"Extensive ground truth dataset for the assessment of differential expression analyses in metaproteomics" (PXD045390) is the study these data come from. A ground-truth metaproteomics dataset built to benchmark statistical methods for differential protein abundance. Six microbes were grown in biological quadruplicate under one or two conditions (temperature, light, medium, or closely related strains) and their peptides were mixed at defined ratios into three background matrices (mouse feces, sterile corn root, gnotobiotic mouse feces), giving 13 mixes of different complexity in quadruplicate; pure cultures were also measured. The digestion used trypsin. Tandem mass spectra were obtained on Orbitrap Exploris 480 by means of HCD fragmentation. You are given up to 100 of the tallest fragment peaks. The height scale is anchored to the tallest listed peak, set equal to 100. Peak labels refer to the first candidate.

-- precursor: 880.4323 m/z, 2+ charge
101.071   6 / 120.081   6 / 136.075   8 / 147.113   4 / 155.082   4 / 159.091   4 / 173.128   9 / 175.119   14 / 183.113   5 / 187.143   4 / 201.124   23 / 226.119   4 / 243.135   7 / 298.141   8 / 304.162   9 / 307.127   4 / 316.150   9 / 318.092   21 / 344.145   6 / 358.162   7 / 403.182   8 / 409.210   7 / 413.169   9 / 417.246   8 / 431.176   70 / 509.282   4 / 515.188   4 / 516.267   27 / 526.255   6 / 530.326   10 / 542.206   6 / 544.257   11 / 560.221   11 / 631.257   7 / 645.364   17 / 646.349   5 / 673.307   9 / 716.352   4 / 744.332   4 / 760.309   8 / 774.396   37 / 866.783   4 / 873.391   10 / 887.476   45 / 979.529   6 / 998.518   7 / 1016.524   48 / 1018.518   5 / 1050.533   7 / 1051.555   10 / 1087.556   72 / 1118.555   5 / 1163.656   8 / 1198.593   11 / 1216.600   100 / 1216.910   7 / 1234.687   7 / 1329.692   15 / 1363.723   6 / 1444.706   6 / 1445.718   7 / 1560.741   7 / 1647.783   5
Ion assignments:
175.12: y1
304.16: y2
417.25: y3
530.33: y4
645.36: y5
774.40: y6
887.48: y7
1016.52: y8
1087.56: y9
1216.60: y10
1329.69: y11
1444.71: y12
201.12: b2
316.15: b3
431.18: b4
544.26: b5
673.31: b6
744.33: b7
873.39: b8
998.52: y8-18
1198.59: y10-18
183.11: b2-18
298.14: b3-18
413.17: b4-18
526.26: b5-18
173.13: a2
403.18: a4
516.27: a5
243.14: int. IE
318.09: int. SDD
344.15: int. DDI
358.16: int. DIE
1445.72: y12 13C
Assignment: LSDDIEAEIEDLLER
Estimated probability: 99%
Modified residues: none
Chemical formula: C74H122N18O31
Mass error: -1.3 ppm
Explained intensity: 79%
Cleavages seen: 13 of 14